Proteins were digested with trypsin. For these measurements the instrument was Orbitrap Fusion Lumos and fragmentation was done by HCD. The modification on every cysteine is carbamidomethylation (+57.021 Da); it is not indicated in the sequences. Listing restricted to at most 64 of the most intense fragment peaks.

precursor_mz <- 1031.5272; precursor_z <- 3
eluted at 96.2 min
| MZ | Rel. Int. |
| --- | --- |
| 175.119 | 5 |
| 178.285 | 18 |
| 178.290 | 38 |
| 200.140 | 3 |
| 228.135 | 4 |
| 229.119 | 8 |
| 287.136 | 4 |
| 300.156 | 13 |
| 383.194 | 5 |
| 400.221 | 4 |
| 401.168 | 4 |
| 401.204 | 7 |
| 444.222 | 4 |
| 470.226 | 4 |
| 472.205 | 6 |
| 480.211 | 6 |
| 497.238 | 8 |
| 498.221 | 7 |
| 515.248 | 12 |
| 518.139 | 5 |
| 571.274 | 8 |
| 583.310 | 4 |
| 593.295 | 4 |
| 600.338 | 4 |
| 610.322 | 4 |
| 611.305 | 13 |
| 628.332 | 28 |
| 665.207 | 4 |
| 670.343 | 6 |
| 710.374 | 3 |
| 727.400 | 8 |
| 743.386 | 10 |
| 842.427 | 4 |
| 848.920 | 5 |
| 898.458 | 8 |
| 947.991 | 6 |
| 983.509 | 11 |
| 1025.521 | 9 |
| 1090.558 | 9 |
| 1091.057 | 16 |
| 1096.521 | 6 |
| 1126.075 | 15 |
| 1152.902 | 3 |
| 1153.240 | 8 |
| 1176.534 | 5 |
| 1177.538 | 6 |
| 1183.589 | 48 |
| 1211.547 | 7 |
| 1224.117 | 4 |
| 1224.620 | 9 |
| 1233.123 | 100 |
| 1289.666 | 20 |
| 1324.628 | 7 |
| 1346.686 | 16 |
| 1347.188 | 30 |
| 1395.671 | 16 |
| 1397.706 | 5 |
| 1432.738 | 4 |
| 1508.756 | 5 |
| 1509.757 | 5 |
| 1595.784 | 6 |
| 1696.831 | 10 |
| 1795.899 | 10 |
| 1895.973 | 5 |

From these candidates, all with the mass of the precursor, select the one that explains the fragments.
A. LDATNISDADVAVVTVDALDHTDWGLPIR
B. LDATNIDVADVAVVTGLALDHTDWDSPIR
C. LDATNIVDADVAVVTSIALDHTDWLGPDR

Final answer: C, LDATNIVDADVAVVTSIALDHTDWLGPDR. Per candidate, the matched b and y ions number 11 for A, 20 for B and 29 for C.

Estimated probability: 0.99
Peak annotations: 175.12 y1, 200.14 int NI-28, 228.14 int NI, 229.12 b2, 287.14 int ATN, 300.16 b3, 383.19 b4-18, 400.22 int ATNI, 401.17 int VDAD, 401.20 b4, 444.22 y4, 497.24 b5-18, 498.22 b5-17, 515.25 b5, 600.34 a6, 610.32 b6-18, 611.31 b6-17, 628.33 b6, 710.37 b7-17, 727.40 b7, 743.39 y6, 842.43 b8, 848.92 y15^2+, 898.46 y16^2+, 947.99 y17^2+, 983.51 y18^2+, 1025.52 precursor-18^3+, 1090.56 y20^2+, 1091.06 y20^2+ isotope, 1096.52 y9, 1126.08 y21^2+, 1183.59 y22^2+, 1211.55 y10, 1224.12 y23-18^2+, 1224.62 y23-17^2+, 1233.12 y23^2+, 1289.67 y24^2+, 1324.63 y11, 1346.69 y25^2+, 1347.19 y25^2+ isotope, 1395.67 y12, 1432.74 y27^2+, 1508.76 y13, 1509.76 y13 isotope, 1595.78 y14, 1696.83 y15, 1795.90 y16